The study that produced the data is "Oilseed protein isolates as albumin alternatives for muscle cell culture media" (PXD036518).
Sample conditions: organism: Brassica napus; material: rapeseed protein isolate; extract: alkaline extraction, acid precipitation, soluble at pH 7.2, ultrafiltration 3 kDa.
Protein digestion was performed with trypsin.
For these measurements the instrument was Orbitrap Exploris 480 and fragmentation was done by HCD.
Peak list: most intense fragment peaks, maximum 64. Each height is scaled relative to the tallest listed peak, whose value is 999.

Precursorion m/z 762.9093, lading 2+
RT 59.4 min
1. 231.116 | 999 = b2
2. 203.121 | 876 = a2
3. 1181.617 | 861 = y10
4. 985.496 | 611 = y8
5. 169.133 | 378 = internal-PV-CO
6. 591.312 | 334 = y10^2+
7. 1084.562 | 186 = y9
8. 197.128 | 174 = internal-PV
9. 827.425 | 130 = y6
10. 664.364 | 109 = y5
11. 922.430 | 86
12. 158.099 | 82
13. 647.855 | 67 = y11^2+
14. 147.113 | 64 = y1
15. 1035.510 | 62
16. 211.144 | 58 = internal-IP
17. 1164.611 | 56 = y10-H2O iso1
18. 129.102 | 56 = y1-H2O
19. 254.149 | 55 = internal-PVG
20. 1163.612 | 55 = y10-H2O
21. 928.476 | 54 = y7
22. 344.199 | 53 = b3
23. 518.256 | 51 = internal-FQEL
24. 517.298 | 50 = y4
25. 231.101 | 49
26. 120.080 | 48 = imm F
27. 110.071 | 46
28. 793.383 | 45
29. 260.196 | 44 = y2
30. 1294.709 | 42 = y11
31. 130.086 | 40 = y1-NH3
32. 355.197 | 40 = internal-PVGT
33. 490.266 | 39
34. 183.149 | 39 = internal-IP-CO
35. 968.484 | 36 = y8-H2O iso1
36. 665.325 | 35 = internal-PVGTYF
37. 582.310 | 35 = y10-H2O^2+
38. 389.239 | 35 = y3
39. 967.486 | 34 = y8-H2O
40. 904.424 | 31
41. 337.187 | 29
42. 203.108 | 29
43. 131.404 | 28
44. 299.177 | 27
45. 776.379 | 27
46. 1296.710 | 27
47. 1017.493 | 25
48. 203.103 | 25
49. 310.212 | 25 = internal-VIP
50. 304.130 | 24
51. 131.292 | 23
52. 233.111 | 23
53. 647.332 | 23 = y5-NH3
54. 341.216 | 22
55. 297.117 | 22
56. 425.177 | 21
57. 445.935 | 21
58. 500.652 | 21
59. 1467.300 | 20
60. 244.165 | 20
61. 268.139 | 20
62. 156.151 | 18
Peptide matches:
#1 MVIPVGTYFQELK [99%]
Calculated mass: 1523.8058 Da
Mass error: -1.1 ppm
Matched intensity: 86%
Cleavages seen: 11 of 12
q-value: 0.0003
Observed mass: 1523.804 Da